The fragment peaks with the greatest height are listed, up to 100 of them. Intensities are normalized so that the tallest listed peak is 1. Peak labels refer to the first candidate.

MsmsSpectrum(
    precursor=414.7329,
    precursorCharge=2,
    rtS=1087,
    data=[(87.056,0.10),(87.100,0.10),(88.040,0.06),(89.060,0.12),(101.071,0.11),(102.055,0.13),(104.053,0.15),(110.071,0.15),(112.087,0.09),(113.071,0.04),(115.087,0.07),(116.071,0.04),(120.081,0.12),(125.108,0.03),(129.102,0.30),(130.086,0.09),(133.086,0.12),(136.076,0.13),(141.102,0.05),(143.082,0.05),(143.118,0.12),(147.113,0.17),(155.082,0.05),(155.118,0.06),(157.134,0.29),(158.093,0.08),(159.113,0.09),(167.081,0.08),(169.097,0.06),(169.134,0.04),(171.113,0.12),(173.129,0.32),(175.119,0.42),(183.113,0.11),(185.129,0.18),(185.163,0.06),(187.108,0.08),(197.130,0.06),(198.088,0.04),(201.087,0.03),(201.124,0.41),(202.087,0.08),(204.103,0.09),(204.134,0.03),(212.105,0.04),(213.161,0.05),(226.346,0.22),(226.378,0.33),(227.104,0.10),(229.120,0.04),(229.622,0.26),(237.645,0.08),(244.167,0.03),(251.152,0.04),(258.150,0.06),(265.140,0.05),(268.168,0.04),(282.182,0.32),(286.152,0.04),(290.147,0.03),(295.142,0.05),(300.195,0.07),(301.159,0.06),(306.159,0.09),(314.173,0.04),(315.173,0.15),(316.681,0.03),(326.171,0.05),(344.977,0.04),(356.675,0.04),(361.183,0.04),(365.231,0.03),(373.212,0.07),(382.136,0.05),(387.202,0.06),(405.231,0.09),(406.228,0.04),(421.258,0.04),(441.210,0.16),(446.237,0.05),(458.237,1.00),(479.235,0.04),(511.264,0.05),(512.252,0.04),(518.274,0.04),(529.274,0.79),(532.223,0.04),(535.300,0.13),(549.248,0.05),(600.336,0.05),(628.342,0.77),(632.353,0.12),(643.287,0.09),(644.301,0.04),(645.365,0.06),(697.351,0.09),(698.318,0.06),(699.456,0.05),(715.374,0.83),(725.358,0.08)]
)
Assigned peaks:
102.055 → imm E
112.087 → imm R-NH3
141.102 → internal-AP-CO
143.118 → internal-VA-CO
155.082 → internal-PG
158.093 → y1-NH3
159.113 → internal-SV-CO
169.097 → internal-AP
171.113 → internal-VA
173.129 → a2
175.119 → y1
183.113 → b2-H2O
187.108 → internal-SV
201.124 → b2
229.622 → y4^2+
265.140 → y5^2+
268.168 → internal-VAP
282.182 → b3-H2O
286.152 → y2-H2O
300.195 → b3
306.159 → y6-NH3^2+
361.183 → y3
441.210 → y4-NH3
458.237 → y4
511.264 → y5-H2O
512.252 → y5-NH3
529.274 → y5
628.342 → y6
715.374 → y7
Top hit: LSVAPGER (firm)
Chemical formula: C35H61N11O12
Calculated monoisotopic mass: 827.4501 Da
Backbone bonds with an ion: 6 of 7
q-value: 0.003
Organism: Homo sapiens
Order taken from the database: G6-E7

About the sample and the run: In terms of species, the sample is from Homo sapiens. The sample: strain: MCF7; material: cells; extract: pan-14-3-3 immunoprecipitation. Protease: trypsin. Recorded with HCD fragmentation (instrument: Orbitrap Exploris 480).